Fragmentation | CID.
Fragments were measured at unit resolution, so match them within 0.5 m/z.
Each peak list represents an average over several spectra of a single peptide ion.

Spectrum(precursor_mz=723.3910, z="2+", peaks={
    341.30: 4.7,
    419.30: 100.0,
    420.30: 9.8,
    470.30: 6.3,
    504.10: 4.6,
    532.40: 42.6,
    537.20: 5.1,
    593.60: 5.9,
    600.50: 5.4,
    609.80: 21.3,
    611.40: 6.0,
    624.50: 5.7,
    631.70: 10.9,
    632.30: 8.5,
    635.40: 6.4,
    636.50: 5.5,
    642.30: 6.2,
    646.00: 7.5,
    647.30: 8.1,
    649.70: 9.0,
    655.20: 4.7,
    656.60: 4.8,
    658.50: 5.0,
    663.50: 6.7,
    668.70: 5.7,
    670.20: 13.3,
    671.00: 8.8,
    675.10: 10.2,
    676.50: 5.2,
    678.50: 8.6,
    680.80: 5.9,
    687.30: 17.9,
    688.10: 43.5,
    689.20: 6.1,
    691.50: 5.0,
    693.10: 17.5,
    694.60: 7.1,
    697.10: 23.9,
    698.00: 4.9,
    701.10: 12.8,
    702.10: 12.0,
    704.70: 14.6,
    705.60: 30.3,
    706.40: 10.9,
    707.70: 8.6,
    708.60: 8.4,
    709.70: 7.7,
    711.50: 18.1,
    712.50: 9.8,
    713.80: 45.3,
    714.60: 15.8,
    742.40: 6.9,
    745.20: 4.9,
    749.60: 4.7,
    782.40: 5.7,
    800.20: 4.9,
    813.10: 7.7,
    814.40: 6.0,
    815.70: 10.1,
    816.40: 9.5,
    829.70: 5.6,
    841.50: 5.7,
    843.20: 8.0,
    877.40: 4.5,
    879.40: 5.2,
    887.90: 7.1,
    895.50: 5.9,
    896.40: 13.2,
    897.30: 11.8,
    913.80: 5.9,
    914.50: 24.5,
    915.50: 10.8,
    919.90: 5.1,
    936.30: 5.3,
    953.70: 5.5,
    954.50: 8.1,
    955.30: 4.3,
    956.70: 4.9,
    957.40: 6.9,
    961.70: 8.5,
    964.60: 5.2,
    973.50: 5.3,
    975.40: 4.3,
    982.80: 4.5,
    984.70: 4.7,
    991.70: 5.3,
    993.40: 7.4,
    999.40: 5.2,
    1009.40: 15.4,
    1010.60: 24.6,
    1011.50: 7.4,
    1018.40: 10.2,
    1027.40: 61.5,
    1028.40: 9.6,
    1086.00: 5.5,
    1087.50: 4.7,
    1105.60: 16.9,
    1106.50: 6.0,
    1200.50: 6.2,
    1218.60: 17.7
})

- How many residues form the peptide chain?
  13 residues in total.

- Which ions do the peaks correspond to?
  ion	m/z
y3	419.30
b10	1027.40
y4	532.40
b10-NH3	1010.60
b9	914.50
y11++	609.80
y11	1218.60
y10	1105.60
b9-H2O	896.40
b9 13C	915.50
y3 13C	420.30
b10 13C	1028.40
b10-NH3 13C	1011.50
y6-H2O	742.40
y10 13C	1106.50
y10-H2O	1087.50
b3	341.30

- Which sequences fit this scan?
  NILSGSNEVLPFR
Est. probability: 99%
Also possible: n/a

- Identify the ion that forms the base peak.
  The ion observed at m/z 419.30 is y3. It represents the last 3 residues (PFR), charge 1+.

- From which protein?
  Uncharacterized protein C11E3.02c (SPAC11E3.02c, O13683), residues 743 to 755.